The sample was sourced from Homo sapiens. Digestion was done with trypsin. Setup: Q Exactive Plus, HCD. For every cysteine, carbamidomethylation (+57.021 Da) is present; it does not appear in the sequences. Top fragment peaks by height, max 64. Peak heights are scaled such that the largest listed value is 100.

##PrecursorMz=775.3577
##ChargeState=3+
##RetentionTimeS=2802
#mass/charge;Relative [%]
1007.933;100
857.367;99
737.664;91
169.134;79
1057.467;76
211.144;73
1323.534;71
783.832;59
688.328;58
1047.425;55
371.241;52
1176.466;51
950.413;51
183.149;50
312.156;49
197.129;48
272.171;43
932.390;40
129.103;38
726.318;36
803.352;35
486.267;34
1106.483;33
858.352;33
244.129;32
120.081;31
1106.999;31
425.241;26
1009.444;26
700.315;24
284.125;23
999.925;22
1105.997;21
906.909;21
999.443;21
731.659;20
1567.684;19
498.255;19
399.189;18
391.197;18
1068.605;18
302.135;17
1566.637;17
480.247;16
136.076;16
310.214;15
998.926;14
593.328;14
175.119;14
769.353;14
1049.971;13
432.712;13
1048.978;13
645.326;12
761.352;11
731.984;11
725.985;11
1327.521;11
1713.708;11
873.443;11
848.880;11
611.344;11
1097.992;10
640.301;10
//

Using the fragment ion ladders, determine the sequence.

The uncharged mass of the precursor at m/z 775.3577 (3+) is 2323.051 Da.

y series, read from the C-terminus, beginning at water plus a proton (19.018):
y1 175.119: +156.101 = R
y2 272.171: +97.052 = P
y3 371.241: +99.070 = V
y4 486.267: +115.026 = D
y6 688.328: +202.061 = possibly A + M, or D + S (order not shown)
y7 803.352: +115.024 = D
y8 932.390: +129.038 = E
y9 1047.425: +115.035 = D
y10 1176.466: +129.041 = E
y11 1323.534: +147.068 = F
y13 1566.637: +243.103 = possibly D + K, or D + Q, or E + N, or G + W (order not shown)
y14 1713.708: +147.071 = F
The last y ion falls 610.35 short of MH+, which corresponds to a stretch of undetermined residues

The b series is read from the N-terminus and starts from a proton (1.007):
b2 211.144: +210.137 = possibly L/I + P (order not shown)
b3 310.214: +99.070 = V
b4 425.241: +115.027 = D
b6 611.344: +186.103 = possibly S + V (order not shown)
b8 873.443: +262.099 = possibly D + F, or M + M (order not shown)

The complement of y 1566.637 lies 115.01 from b 873.443: perhaps D
The complement of y 1323.534 lies 128.09 from b 873.443: K

What the steps support is [210.137 Da]VD[186.103 Da]F[115.01 Da]KFEDED[202.061 Da]DVPR; they leave the rest open.

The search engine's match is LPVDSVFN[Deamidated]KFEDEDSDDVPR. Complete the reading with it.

LP accounts for the 210.137 gap (calc. 210.137).
SV accounts for the 186.103 gap (calc. 186.100).
N[Deamidated] accounts for the 115.01 gap (calc. 115.027).
SD accounts for the 202.061 gap (calc. 202.059).
Its calculated mass is 2323.049 Da, and the precursor gives 2323.051.

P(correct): 99%
Fragment ions: immonium F (120.08), int PV-CO (169.13), y1 (175.12), a2 (183.15), int PV (197.13), b2 (211.14), int N[Deamidated]K (244.13), y2 (272.17), int VDS-H2O (284.13), int VDS (302.14), b3 (310.21), int PVD (312.16), y3 (371.24), int FN[Deamidated]K (391.20), int PVDS (399.19), b4 (425.24), y4 (486.27), int PVDSV (498.26), b6-H2O (593.33), b6 (611.34), int PVDSVF (645.33), y6 (688.33), y12^2 (726.32), y19^3 (737.66), b13^2 (761.35), precursor-H2O^3 (769.35), y13^2 (783.83), y7 (803.35), y14^2 (857.37), b8 (873.44), y15^2 (906.91), y8 (932.39), y16^2 (950.41), y17-H2O^2 (998.93), y17^2 (1007.93), y9 (1047.43), y18^2 (1057.47), y19^2 (1106.00), y10 (1176.47), y11 (1323.53), y13 (1566.64), y14 (1713.71)